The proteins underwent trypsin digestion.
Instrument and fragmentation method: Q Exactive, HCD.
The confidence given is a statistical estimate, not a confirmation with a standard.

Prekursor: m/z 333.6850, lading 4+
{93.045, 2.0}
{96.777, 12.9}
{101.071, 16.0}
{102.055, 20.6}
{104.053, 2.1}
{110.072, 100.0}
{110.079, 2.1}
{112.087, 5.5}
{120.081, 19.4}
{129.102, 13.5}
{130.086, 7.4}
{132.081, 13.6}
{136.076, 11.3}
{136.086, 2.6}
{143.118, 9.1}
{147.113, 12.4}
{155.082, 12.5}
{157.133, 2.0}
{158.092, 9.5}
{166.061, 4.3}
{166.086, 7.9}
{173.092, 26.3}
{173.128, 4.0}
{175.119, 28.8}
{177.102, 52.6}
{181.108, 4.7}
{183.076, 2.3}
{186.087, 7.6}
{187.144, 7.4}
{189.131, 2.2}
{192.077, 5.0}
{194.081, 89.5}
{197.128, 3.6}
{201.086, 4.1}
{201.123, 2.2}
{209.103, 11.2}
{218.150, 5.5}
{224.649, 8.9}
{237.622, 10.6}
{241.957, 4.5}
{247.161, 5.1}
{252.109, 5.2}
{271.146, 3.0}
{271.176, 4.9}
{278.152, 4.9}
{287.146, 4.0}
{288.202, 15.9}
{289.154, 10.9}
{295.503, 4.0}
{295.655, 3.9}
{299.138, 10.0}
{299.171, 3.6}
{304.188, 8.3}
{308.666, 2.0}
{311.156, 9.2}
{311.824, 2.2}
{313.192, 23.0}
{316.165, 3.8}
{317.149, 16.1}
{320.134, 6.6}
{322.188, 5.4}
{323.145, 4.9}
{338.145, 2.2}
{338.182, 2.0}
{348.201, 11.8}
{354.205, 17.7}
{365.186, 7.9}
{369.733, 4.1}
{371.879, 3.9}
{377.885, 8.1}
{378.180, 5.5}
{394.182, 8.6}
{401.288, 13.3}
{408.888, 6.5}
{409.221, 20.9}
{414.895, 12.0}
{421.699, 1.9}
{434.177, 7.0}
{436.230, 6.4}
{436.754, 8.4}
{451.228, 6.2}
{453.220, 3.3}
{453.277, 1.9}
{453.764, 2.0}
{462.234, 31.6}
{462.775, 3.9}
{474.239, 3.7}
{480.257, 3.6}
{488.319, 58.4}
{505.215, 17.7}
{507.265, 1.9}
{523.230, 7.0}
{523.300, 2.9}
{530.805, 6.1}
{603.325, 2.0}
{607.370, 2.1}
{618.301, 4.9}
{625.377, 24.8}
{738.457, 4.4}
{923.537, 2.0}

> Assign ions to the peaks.
175.12,y(1)
288.20,y(2)
401.29,y(3)
488.32,y(4)
625.38,y(5)
313.19,y(5)++
738.46,y(6)
369.73,y(6)++
923.54,y(8)
530.81,y(9)++
354.21,y(9)+++
377.89,y(10)+++
201.09,b(2)
523.23,b(5)
158.09,y(1)-NH3
271.18,y(2)-NH3
607.37,y(5)-H2O
304.19,y(5)-H2O++
453.76,y(8)-NH3++
183.08,b(2)-H2O
505.22,b(5)-H2O
173.09,a(2)
299.17,int(NAI)
320.13,int(EAH-H2O)
322.19,int(AIH)
323.15,int(AHN)
338.15,int(EAH)
338.18,int(IHS)
394.18,int(AHNA)
409.22,int(AIHS)
436.23,int(HNAI)
102.06,imm. E
110.07,imm. H
112.09,imm. R-NH3

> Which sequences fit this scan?
1. AEAHNAIHSLIR | 0.99

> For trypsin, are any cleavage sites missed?
There are none.

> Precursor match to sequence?
+0.2 ppm, based on a calculated m/z of 333.6849.

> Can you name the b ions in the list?
b2 and b5.

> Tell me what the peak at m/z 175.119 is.
You are looking at y(1) at m/z 175.119, which corresponds to the last residue (R), charge 1+.